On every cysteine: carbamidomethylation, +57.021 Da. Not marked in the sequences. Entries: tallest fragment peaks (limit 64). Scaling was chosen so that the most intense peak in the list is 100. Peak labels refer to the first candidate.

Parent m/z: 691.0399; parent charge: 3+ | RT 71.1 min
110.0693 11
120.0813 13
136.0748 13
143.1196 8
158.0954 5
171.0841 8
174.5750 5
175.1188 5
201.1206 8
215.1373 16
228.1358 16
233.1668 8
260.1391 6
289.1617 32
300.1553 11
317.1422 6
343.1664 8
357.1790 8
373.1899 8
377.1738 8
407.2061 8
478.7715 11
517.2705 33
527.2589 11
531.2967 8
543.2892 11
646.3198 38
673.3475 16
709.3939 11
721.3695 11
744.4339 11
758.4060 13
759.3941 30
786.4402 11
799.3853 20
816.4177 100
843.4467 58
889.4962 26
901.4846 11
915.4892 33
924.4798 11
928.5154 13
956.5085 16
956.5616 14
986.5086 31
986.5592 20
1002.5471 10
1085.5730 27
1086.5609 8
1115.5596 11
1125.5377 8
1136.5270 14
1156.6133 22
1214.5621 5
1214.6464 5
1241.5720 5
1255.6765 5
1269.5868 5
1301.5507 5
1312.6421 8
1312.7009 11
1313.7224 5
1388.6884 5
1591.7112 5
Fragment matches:
- 175.12: y1+ +R
- 289.16: y2+ +N
- 517.27: y4+ +LD
- 646.32: y5+ +E
- 759.39: y6+ +I
- 816.42: y7+ +G
- 915.49: y8+ +V
- 986.51: y9+ +A
- 1115.56: y10+ +E
- 201.12: b3++ +RPF
- 673.35: b6+ +TGN
- 786.44: b7+ +L
- 843.45: b8+ +G
- 478.77: b9++ +L
- 1085.57: b10+ +E
- 543.29: b10++
- 1156.61: b11+ +A
- 1255.68: b12+ +V
- 1312.70: b13+ +G
- 158.10: y1-NH3+
- 799.39: y7-NH3+
- 228.14: int NL
- 300.16: int GLE
- 357.18: int EAVG
- 120.08: Imm-F
Top candidate: RPFTGNLGLEAVGIELDNR
Confidence: very strong
Monoisotopic mass: 2070.0858 Da | Matched intensity: 60% | Precursor neutral mass: 2070.098 Da | Residues the ladder does not order: R1-F3, T4-N6, L16-D17

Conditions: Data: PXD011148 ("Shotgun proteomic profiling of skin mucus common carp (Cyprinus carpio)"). organism=Cyprinus carpio. The study examines how common carp skin mucus proteins change after exposure to the ciliate parasite Ichthyophthirius multifiliis. Fish were exposed by cohabitation with naturally infected gourami, and their skin mucus was sampled at 1 and 9 days post-exposure, alongside non-exposed controls (3 fish per group). Mucus solubilized in urea/thiourea/CHAPS lysis buffer, sonicated; 1D SDS-PAGE, silver staining, in-gel trypsin digestion; nano-LC on a 25 cm PepMap C18 column, TripleTOF 5600+ with IDA library runs and SWATH quantification. Recorded for this sample: material: skin mucus; treatment: Ichthyophthirius multifiliis exposure by cohabitation; time: 1 day post-exposure; group: exposed 1 day. Protein cleavage by trypsin. Acquired on TripleTOF 5600.